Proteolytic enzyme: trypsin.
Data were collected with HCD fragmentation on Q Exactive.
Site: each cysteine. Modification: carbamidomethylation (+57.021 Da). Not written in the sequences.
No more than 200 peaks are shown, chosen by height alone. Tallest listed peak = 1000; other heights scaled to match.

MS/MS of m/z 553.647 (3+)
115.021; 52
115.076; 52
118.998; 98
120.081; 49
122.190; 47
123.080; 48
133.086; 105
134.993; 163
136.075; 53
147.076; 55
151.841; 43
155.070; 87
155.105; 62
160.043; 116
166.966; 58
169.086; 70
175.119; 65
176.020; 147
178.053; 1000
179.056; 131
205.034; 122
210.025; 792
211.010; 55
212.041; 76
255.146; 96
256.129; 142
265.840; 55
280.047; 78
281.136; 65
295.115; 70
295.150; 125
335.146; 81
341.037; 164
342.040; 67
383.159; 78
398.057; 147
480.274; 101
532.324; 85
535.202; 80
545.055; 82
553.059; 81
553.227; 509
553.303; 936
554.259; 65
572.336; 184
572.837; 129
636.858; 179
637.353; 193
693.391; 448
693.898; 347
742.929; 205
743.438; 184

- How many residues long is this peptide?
  It contains 15 residues.

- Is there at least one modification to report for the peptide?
  None.

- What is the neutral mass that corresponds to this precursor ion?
  Mass (neutral) 1657.919 Da, computed as (m/z − 1.00728) × 3.

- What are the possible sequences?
  #1 SSVLEALVGRDFLPR (confidence 0.99)

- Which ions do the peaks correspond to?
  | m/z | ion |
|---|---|
| 175.12 | y1 |
| 532.32 | y4 |
| 480.27 | y8(2+) |
| 572.34 | y10(2+) |
| 636.86 | y11(2+) |
| 693.39 | y12(2+) |
| 742.93 | y13(2+) |
| 255.15 | y2-NH3 |
| 256.13 | b3-H2O |
| 147.08 | a2 |
| 120.08 | Imm-F |
| 572.84 | y10(2+) iso1 |
| 693.90 | y12(2+) iso1 |

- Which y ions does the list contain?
  y1, y4, y8, y10, y11, y12 and y13.

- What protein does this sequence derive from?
  Dynamin-related protein 3A (DRP3A, Q8S944), residues 73 to 87; number of other genes with the same peptide: 7.

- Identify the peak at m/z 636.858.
  m/z 636.858 = y11(2+); the last 11 residues (EALVGRDFLPR), charge 2+.

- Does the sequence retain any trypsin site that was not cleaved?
  Missed sites: 1, after R10.